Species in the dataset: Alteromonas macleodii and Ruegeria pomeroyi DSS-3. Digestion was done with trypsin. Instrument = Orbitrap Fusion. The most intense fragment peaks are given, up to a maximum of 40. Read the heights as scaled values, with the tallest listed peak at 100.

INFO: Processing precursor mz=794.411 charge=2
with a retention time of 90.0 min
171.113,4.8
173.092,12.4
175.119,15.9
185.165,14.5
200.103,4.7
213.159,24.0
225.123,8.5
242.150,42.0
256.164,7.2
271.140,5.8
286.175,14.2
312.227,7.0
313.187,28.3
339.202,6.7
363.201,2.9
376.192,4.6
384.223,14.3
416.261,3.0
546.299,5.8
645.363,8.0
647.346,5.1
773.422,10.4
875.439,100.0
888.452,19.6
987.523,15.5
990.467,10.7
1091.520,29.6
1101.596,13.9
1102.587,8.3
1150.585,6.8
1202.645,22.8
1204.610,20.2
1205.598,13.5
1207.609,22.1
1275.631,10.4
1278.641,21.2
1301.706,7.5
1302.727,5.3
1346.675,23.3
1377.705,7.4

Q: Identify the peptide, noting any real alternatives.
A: LQAALTDPMTGLSNR
Conf.: 0.99

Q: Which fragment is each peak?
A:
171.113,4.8 int(GL)
173.092,12.4 ?
175.119,15.9 y1
185.165,14.5 ?
200.103,4.7 int(QA)
213.159,24.0 ?
225.123,8.5 b2-NH3
242.150,42.0 b2
256.164,7.2 int(AAL)
271.140,5.8 int(QAA)
286.175,14.2 int(ALT)
312.227,7.0 ?
313.187,28.3 b3
339.202,6.7 ?
363.201,2.9 ?
376.192,4.6 y3
384.223,14.3 b4
416.261,3.0 ?
546.299,5.8 y5
645.363,8.0 ?
647.346,5.1 y6
773.422,10.4 ?
875.439,100.0 y8
888.452,19.6 ?
987.523,15.5 ?
990.467,10.7 y9
1091.520,29.6 y10
1101.596,13.9 ?
1102.587,8.3 ?
1150.585,6.8 ?
1202.645,22.8 ?
1204.610,20.2 ?
1205.598,13.5 ?
1207.609,22.1 ?
1275.631,10.4 y12
1278.641,21.2 ?
1301.706,7.5 ?
1302.727,5.3 ?
1346.675,23.3 y13
1377.705,7.4 ?